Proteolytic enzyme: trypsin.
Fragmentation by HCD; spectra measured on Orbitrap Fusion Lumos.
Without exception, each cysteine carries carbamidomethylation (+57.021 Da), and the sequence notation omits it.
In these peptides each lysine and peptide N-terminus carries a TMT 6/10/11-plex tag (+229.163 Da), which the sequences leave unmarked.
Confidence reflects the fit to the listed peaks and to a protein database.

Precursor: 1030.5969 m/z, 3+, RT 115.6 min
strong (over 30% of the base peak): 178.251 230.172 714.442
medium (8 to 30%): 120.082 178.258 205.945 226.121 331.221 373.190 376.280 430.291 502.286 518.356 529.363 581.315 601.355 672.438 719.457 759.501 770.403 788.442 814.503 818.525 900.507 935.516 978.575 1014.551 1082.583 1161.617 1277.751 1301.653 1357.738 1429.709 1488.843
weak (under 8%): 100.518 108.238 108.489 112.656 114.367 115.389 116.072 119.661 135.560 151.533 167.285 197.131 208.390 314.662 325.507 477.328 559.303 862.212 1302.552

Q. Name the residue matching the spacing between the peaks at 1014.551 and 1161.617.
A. Peak-to-peak difference 147.066; matches phenylalanine (F), residue mass 147.068.

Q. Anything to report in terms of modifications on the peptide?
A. No reportable modification.

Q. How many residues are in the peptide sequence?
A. Number of residues: 25.

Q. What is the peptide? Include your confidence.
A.
* GSQVIGENFLTLIPNPGPAHVIETK (99%)

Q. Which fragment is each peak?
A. immonium F at 120.082 | int. GPA at 226.121 | intact tag at 230.172 | y1 at 376.280 | y2 at 477.328 | b3 at 502.286 | int. PGPAHV at 559.303 | b4 at 601.355 | b5 at 714.442 | y4 at 719.457 | y5 at 818.525 | b7 at 900.507 | b8 at 1014.551 | b9 at 1161.617 | y10 at 1277.751 | b12 at 1488.843

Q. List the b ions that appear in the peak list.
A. b3, b4, b5, b7, b8, b9 and b12.